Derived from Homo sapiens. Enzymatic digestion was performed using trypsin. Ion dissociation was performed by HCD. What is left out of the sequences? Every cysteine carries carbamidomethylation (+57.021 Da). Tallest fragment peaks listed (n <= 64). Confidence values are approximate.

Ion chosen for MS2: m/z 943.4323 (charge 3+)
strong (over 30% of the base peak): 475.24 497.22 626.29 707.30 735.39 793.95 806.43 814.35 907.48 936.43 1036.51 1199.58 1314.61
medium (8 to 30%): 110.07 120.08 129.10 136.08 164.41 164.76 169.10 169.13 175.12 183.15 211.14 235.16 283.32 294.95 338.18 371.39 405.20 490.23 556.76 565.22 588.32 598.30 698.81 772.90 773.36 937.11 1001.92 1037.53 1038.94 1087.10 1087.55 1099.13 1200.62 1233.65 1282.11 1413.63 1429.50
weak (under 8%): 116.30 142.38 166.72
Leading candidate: (+42.01)-LGDYHFYGFGTDVDYETAFIHYR - strong
PTMs: acetylation on the N-terminus
Monoisotopic mass: 2827.2554 Da
Bond coverage: 10 of 22
From protein: Protein sel-1 homolog 1 (SEL1L, Q9UBV2)
Position in protein: 633-655
Protein's organism: Homo sapiens
Measured neutral mass: 2827.275 Da
Order taken from the database: L1-V13
Assignments:
imm. H: 110.07
imm. F: 120.08
imm. Y: 136.08
y1: 175.12
y2: 338.18
y3: 475.24
y4: 588.32
y5: 735.39
y6: 806.43
y7: 907.48
y8: 1036.51
y9: 1199.58
y10: 1314.61